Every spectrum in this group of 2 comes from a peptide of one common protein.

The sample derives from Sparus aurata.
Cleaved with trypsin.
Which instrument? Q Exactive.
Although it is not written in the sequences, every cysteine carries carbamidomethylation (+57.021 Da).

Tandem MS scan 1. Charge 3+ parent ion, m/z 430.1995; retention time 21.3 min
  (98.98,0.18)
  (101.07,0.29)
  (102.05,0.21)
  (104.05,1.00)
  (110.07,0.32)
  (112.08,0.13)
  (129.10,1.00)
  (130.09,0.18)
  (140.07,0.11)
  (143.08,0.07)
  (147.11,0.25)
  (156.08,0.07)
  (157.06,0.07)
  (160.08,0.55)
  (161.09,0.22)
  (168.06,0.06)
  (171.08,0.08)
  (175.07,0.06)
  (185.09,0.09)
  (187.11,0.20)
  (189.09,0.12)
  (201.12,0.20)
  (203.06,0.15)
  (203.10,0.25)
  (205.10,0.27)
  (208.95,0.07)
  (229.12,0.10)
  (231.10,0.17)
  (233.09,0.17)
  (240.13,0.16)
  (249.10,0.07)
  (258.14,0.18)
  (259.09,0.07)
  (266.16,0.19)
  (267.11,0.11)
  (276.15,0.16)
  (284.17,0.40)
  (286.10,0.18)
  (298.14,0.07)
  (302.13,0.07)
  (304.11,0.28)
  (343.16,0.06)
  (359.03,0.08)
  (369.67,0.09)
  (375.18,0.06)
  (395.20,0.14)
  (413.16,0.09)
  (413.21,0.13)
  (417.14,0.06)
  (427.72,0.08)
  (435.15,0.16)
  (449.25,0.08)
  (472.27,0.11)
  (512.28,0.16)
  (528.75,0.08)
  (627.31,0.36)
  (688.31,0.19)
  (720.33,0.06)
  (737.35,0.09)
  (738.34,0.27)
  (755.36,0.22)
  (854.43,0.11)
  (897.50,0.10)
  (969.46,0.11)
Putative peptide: MTSDVQDVEHK
Assignment confidence: confident
Annotated peaks:
  (98.98,0.18) unknown
  (101.07,0.29) immonium Q
  (102.05,0.21) immonium E
  (104.05,1.00) immonium M
  (110.07,0.32) immonium H
  (112.08,0.13) unknown
  (129.10,1.00) y1-18
  (130.09,0.18) y1-17
  (140.07,0.11) unknown
  (143.08,0.07) unknown
  (147.11,0.25) y1
  (156.08,0.07) unknown
  (157.06,0.07) unknown
  (160.08,0.55) unknown
  (161.09,0.22) int. TS-28
  (168.06,0.06) unknown
  (171.08,0.08) int. TS-18
  (175.07,0.06) int. SD-28
  (185.09,0.09) unknown
  (187.11,0.20) unknown
  (189.09,0.12) int. TS
  (201.12,0.20) int. VE-28
  (203.06,0.15) int. SD
  (203.10,0.25) unknown
  (205.10,0.27) a2
  (208.95,0.07) unknown
  (229.12,0.10) int. VE
  (231.10,0.17) unknown
  (233.09,0.17) b2
  (240.13,0.16) unknown
  (249.10,0.07) int. EH-18
  (258.14,0.18) unknown
  (259.09,0.07) unknown
  (266.16,0.19) y2-18
  (267.11,0.11) int. EH
  (276.15,0.16) unknown
  (284.17,0.40) y2
  (286.10,0.18) int. TSD-18
  (298.14,0.07) unknown
  (302.13,0.07) int. SDV
  (304.11,0.28) int. TSD
  (343.16,0.06) int. DVQ
  (359.03,0.08) unknown
  (369.67,0.09) y6-17^2
  (375.18,0.06) unknown
  (395.20,0.14) y3-18
  (413.16,0.09) unknown
  (413.21,0.13) y3
  (417.14,0.06) b4-18
  (427.72,0.08) y7^2
  (435.15,0.16) b4
  (449.25,0.08) unknown
  (472.27,0.11) unknown
  (512.28,0.16) y4
  (528.75,0.08) y9^2
  (627.31,0.36) y5
  (688.31,0.19) unknown
  (720.33,0.06) unknown
  (737.35,0.09) y6-18
  (738.34,0.27) y6-17
  (755.36,0.22) y6
  (854.43,0.11) y7
  (897.50,0.10) unknown
  (969.46,0.11) y8

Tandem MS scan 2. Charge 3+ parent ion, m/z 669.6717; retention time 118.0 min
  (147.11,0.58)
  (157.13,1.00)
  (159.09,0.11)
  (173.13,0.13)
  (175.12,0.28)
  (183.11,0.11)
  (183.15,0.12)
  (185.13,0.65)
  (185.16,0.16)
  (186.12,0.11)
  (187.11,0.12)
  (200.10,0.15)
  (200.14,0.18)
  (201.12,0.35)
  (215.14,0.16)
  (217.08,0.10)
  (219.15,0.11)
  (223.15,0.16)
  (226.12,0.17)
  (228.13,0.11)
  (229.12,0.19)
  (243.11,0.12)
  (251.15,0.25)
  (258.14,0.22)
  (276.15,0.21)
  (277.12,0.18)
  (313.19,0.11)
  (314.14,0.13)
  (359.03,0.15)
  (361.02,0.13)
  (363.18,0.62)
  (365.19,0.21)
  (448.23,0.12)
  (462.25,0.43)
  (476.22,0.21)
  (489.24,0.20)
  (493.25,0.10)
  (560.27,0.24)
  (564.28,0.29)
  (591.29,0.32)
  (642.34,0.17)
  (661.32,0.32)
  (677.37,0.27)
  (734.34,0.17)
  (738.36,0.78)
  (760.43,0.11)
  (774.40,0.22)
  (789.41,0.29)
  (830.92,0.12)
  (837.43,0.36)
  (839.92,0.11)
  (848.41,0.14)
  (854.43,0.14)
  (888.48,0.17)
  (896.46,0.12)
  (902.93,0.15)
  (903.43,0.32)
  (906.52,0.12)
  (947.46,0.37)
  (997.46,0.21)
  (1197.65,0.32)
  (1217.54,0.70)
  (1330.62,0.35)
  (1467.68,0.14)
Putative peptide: LAQNLHIGYCVFEVSEK
Assignment confidence: confident
Annotated peaks:
  (147.11,0.58) y1
  (157.13,1.00) a2
  (159.09,0.11) unknown
  (173.13,0.13) unknown
  (175.12,0.28) unknown
  (183.11,0.11) unknown
  (183.15,0.12) unknown
  (185.13,0.65) b2
  (185.16,0.16) unknown
  (186.12,0.11) unknown
  (187.11,0.12) int. VS
  (200.10,0.15) int. AQ
  (200.14,0.18) int. NL-28
  (201.12,0.35) int. EV-28
  (215.14,0.16) unknown
  (217.08,0.10) int. SE
  (219.15,0.11) unknown
  (223.15,0.16) int. LH-28
  (226.12,0.17) unknown
  (228.13,0.11) int. NL
  (229.12,0.19) int. EV
  (243.11,0.12) int. QN
  (251.15,0.25) int. LH
  (258.14,0.22) y2-18
  (276.15,0.21) y2
  (277.12,0.18) int. FE
  (313.19,0.11) b3
  (314.14,0.13) int. AQN
  (359.03,0.15) unknown
  (361.02,0.13) unknown
  (363.18,0.62) y3
  (365.19,0.21) int. NLH
  (448.23,0.12) unknown
  (462.25,0.43) y4
  (476.22,0.21) unknown
  (489.24,0.20) unknown
  (493.25,0.10) int. QNLH
  (560.27,0.24) unknown
  (564.28,0.29) unknown
  (591.29,0.32) y5
  (642.34,0.17) unknown
  (661.32,0.32) unknown
  (677.37,0.27) b6
  (734.34,0.17) y12^2
  (738.36,0.78) y6
  (760.43,0.11) unknown
  (774.40,0.22) unknown
  (789.41,0.29) unknown
  (830.92,0.12) unknown
  (837.43,0.36) y7
  (839.92,0.11) unknown
  (848.41,0.14) unknown
  (854.43,0.14) unknown
  (888.48,0.17) unknown
  (896.46,0.12) unknown
  (902.93,0.15) y15-18^2
  (903.43,0.32) y15-17^2
  (906.52,0.12) unknown
  (947.46,0.37) y16^2
  (997.46,0.21) y8
  (1197.65,0.32) unknown
  (1217.54,0.70) y10
  (1330.62,0.35) y11
  (1467.68,0.14) y12
Looks chimeric with: VGKDELFVLEQSHPQVVLTAANER/4 at m/z 670.61, with 175.12 [y1] | 489.24 [y4] | 560.27 [y5] | 642.34 [b6] | 661.32 [y6] | 774.40 [y7] | 789.41 [b7] | 888.48 [b8] | 1197.65 [y11]

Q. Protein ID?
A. Calpain-1 catalytic subunit-like (LOC115565931, A0A671WT99).

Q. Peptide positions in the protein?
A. LAQNLHIGYCVFEVSEK (418-434), MTSDVQDVEHK (520-530).

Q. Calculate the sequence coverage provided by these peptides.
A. Sequence coverage: 28/694 residues, 4%.